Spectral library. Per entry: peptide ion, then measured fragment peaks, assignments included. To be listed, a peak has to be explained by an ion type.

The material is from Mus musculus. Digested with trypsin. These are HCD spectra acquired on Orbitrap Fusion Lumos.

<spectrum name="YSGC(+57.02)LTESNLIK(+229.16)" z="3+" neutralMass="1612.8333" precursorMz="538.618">
<MZ>376.276 489.360 136.076 602.444 230.170 305.091 223.108 468.155 251.103 231.097 133.043 716.486 664.276 202.082 440.160 803.517 359.249 553.244 418.175 290.114 218.059 246.127 793.317 581.238 274.122</MZ>
<y>100.0 74.7 16.6 11.4 10.1 6.0 5.8 5.1 4.1 4.0 3.6 3.6 3.6 3.6 3.3 3.2 3.2 3.1 3.1 2.9 2.6 2.1 2.0 2.0 1.9</y>
<label>"y1" "y2" "immonium Y" "y3" "tag ion" "internal-SGC(+57.02)" "a2" "b4" "b2" "internal-TE" "immonium C(cam)" "y4" "b6-H2O" "internal-SN" "a4" "y5" "y1-NH3" "a5" "internal-SGC(+57.02)L" "b3-H2O" "internal-GC(+57.02)" "internal-C(+57.02)L-CO" "b7-H2O" "b5" "internal-C(+57.02)L"</label>
</spectrum>
Confidence in the match: near certain